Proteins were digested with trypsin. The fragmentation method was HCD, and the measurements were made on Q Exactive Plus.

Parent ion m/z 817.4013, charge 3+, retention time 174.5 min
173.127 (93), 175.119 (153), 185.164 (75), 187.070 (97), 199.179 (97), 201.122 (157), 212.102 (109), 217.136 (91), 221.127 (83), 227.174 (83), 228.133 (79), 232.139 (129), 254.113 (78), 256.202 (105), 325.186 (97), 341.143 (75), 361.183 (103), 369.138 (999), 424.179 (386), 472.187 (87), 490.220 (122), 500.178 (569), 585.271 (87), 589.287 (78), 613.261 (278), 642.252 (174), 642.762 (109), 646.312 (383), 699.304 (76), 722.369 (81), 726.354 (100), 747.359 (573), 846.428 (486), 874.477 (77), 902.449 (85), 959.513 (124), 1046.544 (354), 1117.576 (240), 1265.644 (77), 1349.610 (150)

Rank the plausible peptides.
NAADMILLDDNFASIVTGVEQ(+0.98)GR
P(correct): 99%

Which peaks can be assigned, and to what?
ion	m/z
y1	175.119
y2	232.139
y3	361.183
y4	490.220
y5	589.287
y6	646.312
y7	747.359
y8	846.428
y9	959.513
y10	1046.544
y11	1117.576

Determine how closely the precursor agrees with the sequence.
Theory gives m/z 817.4004; the error is then +1.0 ppm.